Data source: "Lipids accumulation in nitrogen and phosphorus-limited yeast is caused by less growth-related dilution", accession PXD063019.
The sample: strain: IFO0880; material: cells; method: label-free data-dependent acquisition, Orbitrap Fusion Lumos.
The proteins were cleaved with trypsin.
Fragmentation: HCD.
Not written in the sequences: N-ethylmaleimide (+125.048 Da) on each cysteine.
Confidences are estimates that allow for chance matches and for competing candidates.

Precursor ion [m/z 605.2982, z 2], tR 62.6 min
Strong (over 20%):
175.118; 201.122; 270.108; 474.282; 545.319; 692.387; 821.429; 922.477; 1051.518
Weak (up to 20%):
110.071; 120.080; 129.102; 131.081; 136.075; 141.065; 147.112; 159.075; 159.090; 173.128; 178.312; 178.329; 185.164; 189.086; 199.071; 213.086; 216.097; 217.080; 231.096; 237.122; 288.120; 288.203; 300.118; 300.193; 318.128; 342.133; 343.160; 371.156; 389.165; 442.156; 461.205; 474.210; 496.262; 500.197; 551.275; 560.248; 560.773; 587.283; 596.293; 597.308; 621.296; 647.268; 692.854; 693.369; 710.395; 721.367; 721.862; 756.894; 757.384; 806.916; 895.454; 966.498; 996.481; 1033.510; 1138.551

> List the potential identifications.
#1 ASETEFAWIR [0.99]

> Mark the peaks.
| m/z | ion |
|---|---|
| 120.08 | imm. F |
| 131.08 | a2 |
| 141.07 | b2-H2O |
| 159.08 | b2 |
| 159.09 | imm. W |
| 175.12 | y1 |
| 189.09 | int(SE-CO) |
| 199.07 | int(SE-H2O) |
| 213.09 | int(ET-H2O) |
| 217.08 | int(SE) |
| 231.10 | int(ET) |
| 270.11 | b3-H2O |
| 288.12 | b3 |
| 288.20 | y2 |
| 300.12 | int(SET-H2O) |
| 318.13 | int(SET) |
| 371.16 | b4-H2O |
| 389.17 | b4 |
| 474.28 | y3 |
| 500.20 | b5-H2O |
| 545.32 | y4 |
| 560.77 | y9-H2O^2+ |
| 596.29 | parent-H2O^2+ |
| 647.27 | b6-H2O |
| 692.39 | y5 |
| 821.43 | y6 |
| 922.48 | y7 |
| 1033.51 | y8-H2O |
| 1051.52 | y8 |
| 1138.55 | y9 |

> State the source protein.
2-isopropylmalate synthase (RHTO0S_15e04434g, A0A061BF06, Rhodotorula toruloides), residues 103 to 112; the same sequence is also encoded elsewhere (other genes: 2).